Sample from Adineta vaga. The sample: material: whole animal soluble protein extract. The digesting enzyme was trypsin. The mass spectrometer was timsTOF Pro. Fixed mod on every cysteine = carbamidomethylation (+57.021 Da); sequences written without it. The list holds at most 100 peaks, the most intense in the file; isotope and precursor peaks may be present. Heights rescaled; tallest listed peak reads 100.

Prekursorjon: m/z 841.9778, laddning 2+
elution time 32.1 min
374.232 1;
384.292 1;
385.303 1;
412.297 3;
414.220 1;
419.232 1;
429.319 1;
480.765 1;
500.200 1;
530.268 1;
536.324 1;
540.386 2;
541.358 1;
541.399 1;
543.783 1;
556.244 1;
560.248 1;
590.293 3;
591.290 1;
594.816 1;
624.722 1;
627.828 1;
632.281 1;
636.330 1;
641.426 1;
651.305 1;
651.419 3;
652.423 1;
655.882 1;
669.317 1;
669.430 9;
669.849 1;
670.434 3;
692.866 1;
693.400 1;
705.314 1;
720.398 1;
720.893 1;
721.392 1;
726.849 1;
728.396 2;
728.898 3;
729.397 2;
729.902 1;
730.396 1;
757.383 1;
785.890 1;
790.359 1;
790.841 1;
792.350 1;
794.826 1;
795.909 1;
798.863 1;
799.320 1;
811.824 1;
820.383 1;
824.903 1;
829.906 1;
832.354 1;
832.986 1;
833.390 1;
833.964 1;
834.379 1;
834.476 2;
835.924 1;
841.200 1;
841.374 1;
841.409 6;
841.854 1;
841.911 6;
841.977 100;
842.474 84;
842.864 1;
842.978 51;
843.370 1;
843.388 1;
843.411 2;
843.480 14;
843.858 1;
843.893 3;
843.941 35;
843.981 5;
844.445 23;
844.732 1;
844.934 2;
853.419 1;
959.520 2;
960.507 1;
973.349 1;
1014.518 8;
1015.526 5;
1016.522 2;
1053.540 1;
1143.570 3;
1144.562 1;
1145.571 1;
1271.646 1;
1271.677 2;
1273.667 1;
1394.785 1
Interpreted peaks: 590.293 is y5 | 705.314 is y6 +D | 1014.518 is y9 +PLV | 1143.570 is y10 +E | 1271.646 is y11 +K | 636.330 is y11 2+ | 692.866 is y12 2+ +I | 728.396 is y13 2+ +A | 412.297 is b4 | 540.386 is b5 +K | 669.430 is b6 +E | 1394.785 is b13 | 627.828 is y11-NH3 2+ | 651.419 is b6-H2O | 832.986 is prec-H2O 2+ | 841.977 is prec 2+ | 652.423 is b6-H2O M+1 | 670.434 is b6 M+1 | 728.898 is y13 2+ M+1 | 729.397 is y13 2+ M+2 | 729.902 is y13 2+ M+3 | 842.474 is prec 2+ M+1 | 842.978 is prec 2+ M+2 | 1015.526 is y9 M+1 | 1016.522 is y9 M+2
Interpretation: KVAIKEPLVDSVDNR [very strong, 98%]
Chemical formula: C73H127N21O24; Theoretical neutral mass: 1681.9363 Da; Precursor error: +2.8 ppm; Explained intensity: 66%; Backbone bonds with an ion: 8 of 14; Measured neutral mass: 1681.941 Da; Order not fixed by the main ion series: K1-V2, P7-V9, S11-D13, N14-R15